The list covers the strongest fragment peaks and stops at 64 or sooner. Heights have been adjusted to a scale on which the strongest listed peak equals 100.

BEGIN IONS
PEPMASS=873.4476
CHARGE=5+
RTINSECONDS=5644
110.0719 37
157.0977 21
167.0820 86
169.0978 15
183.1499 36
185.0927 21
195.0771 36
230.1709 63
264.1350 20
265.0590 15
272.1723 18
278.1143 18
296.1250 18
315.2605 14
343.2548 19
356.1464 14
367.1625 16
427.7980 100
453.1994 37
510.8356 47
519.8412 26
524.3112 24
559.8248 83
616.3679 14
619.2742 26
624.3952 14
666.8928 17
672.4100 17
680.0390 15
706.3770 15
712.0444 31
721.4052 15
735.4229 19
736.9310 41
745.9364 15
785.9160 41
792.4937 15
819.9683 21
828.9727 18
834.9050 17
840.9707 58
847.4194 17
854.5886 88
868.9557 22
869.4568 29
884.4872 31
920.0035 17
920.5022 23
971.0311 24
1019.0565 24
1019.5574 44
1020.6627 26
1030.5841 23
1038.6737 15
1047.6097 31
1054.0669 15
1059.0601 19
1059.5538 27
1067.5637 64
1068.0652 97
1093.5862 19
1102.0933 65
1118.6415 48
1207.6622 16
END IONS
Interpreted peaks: 272.1723 y(2) +PR, 624.3952 y(5) +PVR, 792.4937 y(7) +PA, 1047.6097 y(10) +PAS, 524.3112 y(10)(2+), 1118.6415 y(11) +A, 559.8248 y(11)(2+), 616.3679 y(12)(2+) +L, 666.8928 y(13)(2+) +T, 735.4229 y(14)(2+) +H, 840.9707 y(16)(2+) +PN, 884.4872 y(17)(2+) +S, 920.0035 y(18)(2+) +A, 1019.0565 y(20)(2+) +PT, 343.2548 b(1) +(tmt)-I, 1030.5841 y(10)-NH3, 1102.0933 y(22)-H3PO4(2+), 854.5886 b(4)-H3PO4, 427.7980 b(4)-H3PO4(2+), 1038.6737 b(6)-H3PO4, 519.8412 b(6)-H3PO4(2+), 721.4052 b(9)-H2O(2+), 745.9364 b(10)-H3PO4(2+), 785.9160 b(10)-H2O(2+), 315.2605 a(1), 157.0977 int. PS-CO, 167.0820 int. PS-H2O, 169.0978 int. AP, 185.0927 int. PS, 265.0590 int. PS(ph), 356.1464 int. PEE, 453.1994 int. PPEE, 110.0719 immonium H, 230.1709 tag ion, 920.5022 y(18)(2+) isotope, 1019.5574 y(20)(2+) isotope
ID: (tmt)-IAK(tmt)T(ph)PSPPEEPS(ph)PLPS(ph)PTASPNHTLAPASPAPVRPR - 0.75; alternatively (tmt)-IAK(tmt)T(ph)PS(ph)PPEEPSPLPS(ph)PTASPNHTLAPASPAPVRPR - 0.05
Precursor neutral mass: 4362.202 Da

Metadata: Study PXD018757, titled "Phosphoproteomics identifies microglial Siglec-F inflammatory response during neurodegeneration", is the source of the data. Taxonomy: Mus musculus. Sample details: method: TMT labelled, phosphopeptide enrichment, LC-MS/MS. Digestion of the proteins employed trypsin. Note that fragmentation was by HCD.